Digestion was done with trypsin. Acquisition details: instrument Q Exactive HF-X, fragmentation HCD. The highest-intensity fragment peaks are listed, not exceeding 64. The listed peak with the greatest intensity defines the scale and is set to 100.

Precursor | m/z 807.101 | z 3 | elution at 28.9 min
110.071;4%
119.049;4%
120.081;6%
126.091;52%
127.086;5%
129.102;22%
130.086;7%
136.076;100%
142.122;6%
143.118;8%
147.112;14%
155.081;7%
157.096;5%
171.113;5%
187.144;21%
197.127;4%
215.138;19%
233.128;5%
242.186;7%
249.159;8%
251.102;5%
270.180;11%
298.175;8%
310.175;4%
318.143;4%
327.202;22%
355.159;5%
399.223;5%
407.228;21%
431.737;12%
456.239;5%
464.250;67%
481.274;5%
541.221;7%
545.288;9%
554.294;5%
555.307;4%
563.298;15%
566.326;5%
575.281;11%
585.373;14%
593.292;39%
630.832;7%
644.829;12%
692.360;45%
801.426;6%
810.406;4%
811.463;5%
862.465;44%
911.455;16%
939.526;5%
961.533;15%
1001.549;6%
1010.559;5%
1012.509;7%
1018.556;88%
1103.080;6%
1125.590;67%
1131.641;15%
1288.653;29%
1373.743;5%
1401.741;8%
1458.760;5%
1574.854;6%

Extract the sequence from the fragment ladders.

Precursor m/z 807.101 at 3+ works out to 2418.281 Da neutral mass.

Start at 19.018 (water plus a proton) and follow the y series from the C-terminus:
y1 147.112: +128.094 = K
y2 310.175: +163.063 = Y
y3 407.228: +97.053 = P
y4 464.250: +57.022 = G
y5 593.292: +129.042 = E
y6 692.360: +99.068 = V
y? 862.465: +170.105 = a gap that fits A + V, or G + L/I (order open)
y? 961.533: +99.068 = V
y? 1018.556: +57.023 = G
y? 1131.641: +113.085 = L/I
Interval from the last y ion to the full peptide (MH+): 1287.65 = a stretch of undetermined residues

b ions: N-terminus first, starting mass one proton (1.007):
b2 215.138: +214.131 = a gap that fits L/I + T (order open)
b? 585.373: +370.235 = a stretch of undetermined residues
b? 811.463: +226.090 = a gap that fits E + P (order open)
b? 939.526: +128.063 = Q
b? 1010.559: +71.033 = A
b? 1125.590: +115.031 = D
b? 1288.653: +163.063 = Y
b? 1401.741: +113.088 = L/I
b? 1458.760: +57.019 = G

Reading, N- to C-terminus: [214.131][370.235][226.090]QADYLGV[170.105]VEGPYK (unresolved stretches are given as masses). Each L may be isoleucine.

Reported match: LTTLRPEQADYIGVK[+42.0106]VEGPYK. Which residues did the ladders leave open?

Gap 214.131 -> LT (214.132)
Gap 370.235 -> TLR (370.233)
Gap 226.090 -> PE (226.095)
Gap 170.105 -> K[+42.0106] (170.106)
Peptide mass: 2418.279 Da (calculated).

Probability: 99%
Marked peaks: 147.112 y1 | 310.175 y2 | 407.228 y3 | 464.250 y4 | 593.292 y5 | 692.360 y6 | 862.465 y7 | 431.737 y7++ | 961.533 y8 | 481.274 y8++ | 1018.556 y9 | 1131.641 y10 | 566.326 y10++ | 1103.080 y19++ | 215.138 b2 | 585.373 b5 | 811.463 b7 | 939.526 b8 | 1010.559 b9 | 1125.590 b10 | 563.298 b10++ | 1288.653 b11 | 644.829 b11++ | 1401.741 b12 | 1458.760 b13 | 129.102 y1-H2O | 130.086 y1-NH3 | 575.281 y5-H2O | 197.127 b2-H2O | 298.175 b3-H2O | 554.294 b10-H2O++ | 187.144 a2 | 1373.743 a12 | 801.426 prec-NH3+++ | 127.086 int GP-CO | 155.081 int GP | 157.096 int GV | 171.113 int IG | 242.186 int VK[+42.0106]-CO | 270.180 int VK[+42.0106] | 318.143 int GPY | 327.202 int GVK[+42.0106] | 355.159 int PEQ | 399.223 int K[+42.0106]VE | 541.221 int PEQAD | 126.091 immonium K(ac)-NH3 | 136.076 immonium Y | 143.118 immonium K(ac)